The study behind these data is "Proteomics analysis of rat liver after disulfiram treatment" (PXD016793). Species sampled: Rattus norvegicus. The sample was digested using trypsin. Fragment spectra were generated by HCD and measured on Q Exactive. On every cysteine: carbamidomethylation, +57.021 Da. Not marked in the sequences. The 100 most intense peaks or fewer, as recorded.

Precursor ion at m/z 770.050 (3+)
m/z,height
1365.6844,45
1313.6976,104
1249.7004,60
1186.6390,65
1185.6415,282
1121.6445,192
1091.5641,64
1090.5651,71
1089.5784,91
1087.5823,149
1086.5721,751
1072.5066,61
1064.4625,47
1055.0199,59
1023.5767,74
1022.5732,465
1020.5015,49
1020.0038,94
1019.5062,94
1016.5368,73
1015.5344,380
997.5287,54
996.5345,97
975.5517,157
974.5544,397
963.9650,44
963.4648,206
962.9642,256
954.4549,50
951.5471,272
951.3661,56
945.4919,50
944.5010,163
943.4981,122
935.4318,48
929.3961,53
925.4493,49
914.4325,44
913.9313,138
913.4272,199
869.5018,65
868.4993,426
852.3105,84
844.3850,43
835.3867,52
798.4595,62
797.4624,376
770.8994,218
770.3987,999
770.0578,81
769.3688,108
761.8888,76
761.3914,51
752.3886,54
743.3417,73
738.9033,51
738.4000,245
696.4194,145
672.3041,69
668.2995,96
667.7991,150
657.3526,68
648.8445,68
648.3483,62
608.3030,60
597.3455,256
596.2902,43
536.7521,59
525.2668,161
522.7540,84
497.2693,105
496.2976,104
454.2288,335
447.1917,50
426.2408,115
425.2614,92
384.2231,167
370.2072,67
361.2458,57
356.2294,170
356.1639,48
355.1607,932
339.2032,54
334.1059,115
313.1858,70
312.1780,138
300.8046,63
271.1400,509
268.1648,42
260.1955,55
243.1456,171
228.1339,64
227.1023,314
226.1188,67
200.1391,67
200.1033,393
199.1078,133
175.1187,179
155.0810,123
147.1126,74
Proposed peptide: unidentified